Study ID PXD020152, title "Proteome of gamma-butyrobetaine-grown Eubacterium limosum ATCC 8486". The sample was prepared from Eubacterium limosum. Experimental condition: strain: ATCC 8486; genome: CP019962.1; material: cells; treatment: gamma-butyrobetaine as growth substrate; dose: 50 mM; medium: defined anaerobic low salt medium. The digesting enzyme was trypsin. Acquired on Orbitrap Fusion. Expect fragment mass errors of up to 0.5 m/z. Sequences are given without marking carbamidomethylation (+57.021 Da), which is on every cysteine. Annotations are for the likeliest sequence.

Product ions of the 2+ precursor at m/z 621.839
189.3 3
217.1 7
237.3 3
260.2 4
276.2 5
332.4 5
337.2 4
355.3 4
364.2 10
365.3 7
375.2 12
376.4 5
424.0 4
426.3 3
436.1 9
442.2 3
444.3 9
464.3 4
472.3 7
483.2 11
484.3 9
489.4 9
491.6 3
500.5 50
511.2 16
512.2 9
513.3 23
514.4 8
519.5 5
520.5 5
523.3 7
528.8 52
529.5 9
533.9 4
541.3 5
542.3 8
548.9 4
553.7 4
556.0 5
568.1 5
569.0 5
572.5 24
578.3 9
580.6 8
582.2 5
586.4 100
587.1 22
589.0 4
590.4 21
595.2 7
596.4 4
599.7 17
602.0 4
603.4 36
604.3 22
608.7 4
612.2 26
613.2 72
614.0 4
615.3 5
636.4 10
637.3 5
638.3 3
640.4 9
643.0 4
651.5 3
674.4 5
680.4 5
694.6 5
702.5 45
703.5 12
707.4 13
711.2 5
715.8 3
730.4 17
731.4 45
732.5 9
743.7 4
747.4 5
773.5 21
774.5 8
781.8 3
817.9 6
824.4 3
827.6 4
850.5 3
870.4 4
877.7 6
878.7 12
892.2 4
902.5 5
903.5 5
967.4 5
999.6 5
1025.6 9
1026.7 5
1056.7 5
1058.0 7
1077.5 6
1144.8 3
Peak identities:
y2: 276.2
y3: 375.2
a5: 442.2
y9^2+: 500.5
a6: 513.3
b6-H2O: 523.3
y10^2+: 528.8
b6: 541.3
y11^2+: 572.5
y5-NH3: 586.4
y5: 603.4
prec-H2O^2+: 613.2
b7: 640.4
y6: 702.5
y6 M+1: 703.5
y7: 773.5
y7 M+1: 774.5
b9-H2O: 850.5
y8: 902.5
y9: 999.6
y10: 1056.7
Ranked matches:
1. VSGPEAVDIVTR: 99%
Mods: none | Molecular formula: C53H91N15O19 | Calculated monoisotopic mass: 1241.6616 Da | Intensity explained: 46% | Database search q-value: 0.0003 | Order taken from the database: D8-I9, T11-R12